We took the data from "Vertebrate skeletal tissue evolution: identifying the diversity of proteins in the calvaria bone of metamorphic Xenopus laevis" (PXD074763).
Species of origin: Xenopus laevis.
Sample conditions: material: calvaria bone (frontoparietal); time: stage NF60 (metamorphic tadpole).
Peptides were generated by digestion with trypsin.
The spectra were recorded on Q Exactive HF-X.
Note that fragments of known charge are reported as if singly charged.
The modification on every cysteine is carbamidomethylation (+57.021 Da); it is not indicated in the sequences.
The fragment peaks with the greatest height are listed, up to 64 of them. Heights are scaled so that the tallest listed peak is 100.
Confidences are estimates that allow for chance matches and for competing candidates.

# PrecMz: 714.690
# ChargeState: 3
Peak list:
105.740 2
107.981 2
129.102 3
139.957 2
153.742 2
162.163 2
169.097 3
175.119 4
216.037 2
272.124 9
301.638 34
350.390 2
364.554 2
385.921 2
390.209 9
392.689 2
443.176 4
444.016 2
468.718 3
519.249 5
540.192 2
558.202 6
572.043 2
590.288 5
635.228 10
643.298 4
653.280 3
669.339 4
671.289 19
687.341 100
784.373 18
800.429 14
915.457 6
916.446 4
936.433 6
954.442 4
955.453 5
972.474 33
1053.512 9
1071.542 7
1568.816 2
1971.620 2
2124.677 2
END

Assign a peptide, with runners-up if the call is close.
DPDTEILSTVVGDLPAETGGR
How sure: 99%
Other candidates: none

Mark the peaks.
175.12 = y(1) | 390.21 = y(4) | 519.25 = y(5) | 590.29 = y(6) | 687.34 = y(7) | 800.43 = y(8) | 915.46 = y(9) | 972.47 = y(10) | 558.20 = b(5) | 671.29 = b(6) | 784.37 = b(7) | 955.45 = y(10)-NH3 | 540.19 = b(5)-H2O | 653.28 = b(6)-H2O | 954.44 = b(9)-H2O | 1053.51 = b(10)-H2O | 643.30 = a(6) | 169.10 = int PA | 272.12 = int VGD | 443.18 = int PDTE

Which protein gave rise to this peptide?
Coagulation factor VII-like (LOC121393819, A0A1L8GAX6), residues 323 to 343.

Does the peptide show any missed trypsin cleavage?
No.

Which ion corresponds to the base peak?
Ion y(7) is the peak at m/z 687.341: the last 7 residues (PAETGGR), charge 1+.